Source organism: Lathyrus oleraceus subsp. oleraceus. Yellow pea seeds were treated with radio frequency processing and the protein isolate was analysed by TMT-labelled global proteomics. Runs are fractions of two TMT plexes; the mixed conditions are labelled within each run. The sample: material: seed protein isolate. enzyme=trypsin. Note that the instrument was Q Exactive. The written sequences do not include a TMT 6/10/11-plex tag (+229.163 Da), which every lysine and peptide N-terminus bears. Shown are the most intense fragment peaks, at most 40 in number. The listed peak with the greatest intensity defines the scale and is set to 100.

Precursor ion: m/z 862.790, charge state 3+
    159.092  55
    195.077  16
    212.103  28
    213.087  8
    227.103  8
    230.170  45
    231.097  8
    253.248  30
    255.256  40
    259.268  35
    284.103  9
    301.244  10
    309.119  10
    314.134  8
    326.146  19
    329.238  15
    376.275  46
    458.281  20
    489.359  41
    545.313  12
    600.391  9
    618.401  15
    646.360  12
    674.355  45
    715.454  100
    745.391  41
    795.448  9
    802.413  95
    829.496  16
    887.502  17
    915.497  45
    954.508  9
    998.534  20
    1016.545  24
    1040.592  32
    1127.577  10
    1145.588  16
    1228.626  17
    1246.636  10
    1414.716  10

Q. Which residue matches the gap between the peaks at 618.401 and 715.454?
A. The interval measures 97.053 and matches proline (P), residue mass 97.053.

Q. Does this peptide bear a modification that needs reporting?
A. No, none.

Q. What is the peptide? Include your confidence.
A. VESEAGLTETWNPNNPELK
How sure: 99%

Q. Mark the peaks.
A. 376.275 -> y1+ +K; 489.359 -> y2+ +L; 618.401 -> y3+ +E; 715.454 -> y4+ +P; 829.496 -> y5+ +N; 1040.592 -> y7+ +PN; 329.238 -> b1+ +V; 458.281 -> b2+ +E; 545.313 -> b3+ +S; 674.355 -> b4+ +E; 745.391 -> b5+ +A; 802.413 -> b6+ +G; 915.497 -> b7+ +L; 1016.545 -> b8+ +T; 1145.588 -> b9+ +E; 1246.636 -> b10+ +T; 600.391 -> y3-H2O+; 998.534 -> b8-H2O+; 1127.577 -> b9-H2O+; 1228.626 -> b10-H2O+; 1414.716 -> b11-H2O+; 301.244 -> a1+; 646.360 -> a4+; 887.502 -> a7+; 212.103 -> int(NP); 213.087 -> int(TE-H2O); 227.103 -> int(PE); 231.097 -> int(TE); 326.146 -> int(NPN); 159.092 -> imm W; 230.170 -> whole tag

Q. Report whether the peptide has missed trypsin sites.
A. There are none.

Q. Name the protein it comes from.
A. Cupin type-1 domain-containing protein (KIW84_061513, A0A9D5A4J7, Pisum sativum), residues 35 to 53 (not unique: other genes encoding it, 2).